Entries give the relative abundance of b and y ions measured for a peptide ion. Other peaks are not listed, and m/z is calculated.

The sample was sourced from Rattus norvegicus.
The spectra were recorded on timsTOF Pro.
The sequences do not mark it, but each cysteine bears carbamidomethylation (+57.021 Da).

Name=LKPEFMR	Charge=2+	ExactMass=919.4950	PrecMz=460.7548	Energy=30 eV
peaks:
• (679.3232 | 100.0) = y5
• (306.1594 | 22.6) = y2
• (453.2278 | 19.2) = y3
• (807.4182 | 17.3) = y6
• (582.2704 | 13.2) = y4
• (242.1863 | 12.6) = b2
//

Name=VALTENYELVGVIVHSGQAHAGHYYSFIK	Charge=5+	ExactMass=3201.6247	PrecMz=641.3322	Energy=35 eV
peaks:
• (628.3301 | 100.0) = b6
• (957.4829 | 88.9) = y7
• (791.3934 | 87.9) = b7
• (957.9841 | 83.8) = y17^2
• (901.4421 | 76.8) = y16^2
• (385.2445 | 75.8) = b4
• (543.2744 | 72.7) = y9^2
• (851.9079 | 70.7) = y15^2
• (1033.5200 | 61.6) = b9
• (407.2653 | 59.6) = y3
• (783.3784 | 55.6) = y14^2
• (1085.5415 | 52.5) = y9
• (920.4360 | 50.5) = b8
• (1085.5632 | 47.5) = y20^2
• (647.3224 | 37.4) = y11^2
• (820.4240 | 32.3) = y6
• (1014.5043 | 10.1) = y8
//

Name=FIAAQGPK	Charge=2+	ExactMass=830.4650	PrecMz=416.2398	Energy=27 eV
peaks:
• (571.3198 | 100.0) = y6
• (301.1870 | 53.2) = y3
• (684.4039 | 48.9) = y7
• (500.2827 | 30.7) = y5
• (588.3140 | 19.6) = b6
• (429.2456 | 18.2) = y4
• (261.1598 | 17.1) = b2
• (403.2340 | 16.1) = b4
• (332.1969 | 13.9) = b3
//

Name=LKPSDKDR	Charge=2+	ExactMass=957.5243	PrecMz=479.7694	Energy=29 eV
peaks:
• (717.3526 | 100.0) = y6
• (418.2408 | 18.7) = y3
• (533.2678 | 17.2) = y4
• (620.2998 | 13.3) = y5
• (242.1863 | 11.1) = b2
• (541.2980 | 9.8) = b5
//

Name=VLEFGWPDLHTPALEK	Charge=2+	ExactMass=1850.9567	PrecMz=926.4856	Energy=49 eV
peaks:
• (546.2922 | 100.0) = b5
• (342.2024 | 92.8) = b3
• (557.3293 | 84.5) = y5
• (389.2395 | 80.4) = y3
• (1120.5997 | 80.4) = y10
• (276.1554 | 77.3) = y2
• (732.3715 | 72.2) = b6
• (460.2766 | 68.0) = y4
• (1194.5942 | 66.0) = b10
• (795.4359 | 63.9) = y7
• (1363.7004 | 40.2) = y12
• (908.5200 | 36.1) = y8
• (1023.5469 | 32.0) = y9
• (658.3770 | 24.7) = y6
• (1463.7318 | 18.6) = b13
• (1576.8158 | 11.3) = b14
• (944.4512 | 9.3) = b8
//

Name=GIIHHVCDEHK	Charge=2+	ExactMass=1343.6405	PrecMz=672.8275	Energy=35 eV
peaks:
• (421.2558 | 100.0) = b4
• (657.3831 | 76.9) = b6
• (688.2719 | 75.8) = y5
• (558.3147 | 63.1) = b5
• (284.1717 | 60.0) = y2
• (924.3992 | 57.9) = y7
• (413.2143 | 50.5) = y3
• (932.4407 | 47.4) = b8
• (1061.4581 | 46.3) = y8
• (787.3403 | 35.8) = y6
• (1061.4833 | 33.7) = b9
//

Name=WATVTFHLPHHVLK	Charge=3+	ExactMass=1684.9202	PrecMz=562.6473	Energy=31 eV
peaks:
• (750.4277 | 100.0) = y13^2
• (260.1969 | 60.3) = y2
• (730.4359 | 45.1) = y6
• (714.9092 | 43.5) = y12^2
• (614.8511 | 39.7) = y10^2
• (633.3831 | 37.5) = y5
• (496.3242 | 37.0) = y4
• (664.3853 | 32.6) = y11^2
• (770.4146 | 32.6) = b13^2
• (843.5200 | 25.5) = y7
• (980.5789 | 25.5) = y8
//

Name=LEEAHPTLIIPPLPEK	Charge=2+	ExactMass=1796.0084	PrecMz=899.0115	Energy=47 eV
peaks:
• (373.2082 | 100.0) = y3
• (1217.7504 | 93.5) = y11
• (793.4818 | 79.3) = y7
• (580.2725 | 76.1) = b5
• (677.3253 | 70.7) = b6
• (680.3978 | 68.5) = y6
• (1354.8093 | 56.5) = y12
• (1117.6252 | 46.7) = b10
• (1424.8148 | 26.1) = b13
• (1004.5411 | 25.0) = b9
//

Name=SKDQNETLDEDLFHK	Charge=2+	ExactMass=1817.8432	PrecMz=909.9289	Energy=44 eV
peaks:
• (544.3242 | 100.0) = y4
• (573.2627 | 83.9) = b5
• (331.1612 | 78.6) = b3
• (803.3530 | 75.0) = b7
• (1016.5048 | 64.3) = y8
• (903.4207 | 62.5) = y7
• (788.3937 | 60.7) = y6
• (459.2198 | 46.4) = b4
• (1246.5950 | 42.8) = y10
• (1117.5524 | 33.9) = y9
• (1031.4640 | 8.9) = b9
//

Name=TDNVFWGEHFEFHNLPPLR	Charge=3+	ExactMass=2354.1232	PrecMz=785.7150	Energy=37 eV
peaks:
• (937.4183 | 100.0) = b15^2
• (820.3624 | 86.8) = b7
• (889.9417 | 76.9) = y14^2
• (709.4355 | 69.4) = y6
• (796.9020 | 69.4) = y13^2
• (430.1932 | 60.4) = b4
• (846.4944 | 52.1) = y7
• (482.3085 | 49.6) = y4
• (963.4759 | 45.5) = y15^2
• (993.5629 | 15.7) = y8
//

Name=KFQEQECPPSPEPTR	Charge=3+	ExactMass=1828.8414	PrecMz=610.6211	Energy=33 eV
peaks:
• (599.3148 | 100.0) = y5
• (783.3995 | 99.2) = y7
• (440.7298 | 81.8) = y8^2
• (524.2319 | 79.3) = b8^2
• (950.4036 | 62.8) = b7
• (880.4523 | 53.7) = y8
• (729.3219 | 50.4) = b12^2
• (661.3304 | 49.6) = b5
• (533.2719 | 48.8) = b4
• (686.3468 | 38.8) = y6
• (502.2620 | 35.5) = y4
• (790.3730 | 33.9) = b6
• (1040.4829 | 30.6) = y9
• (373.2194 | 28.9) = y3
//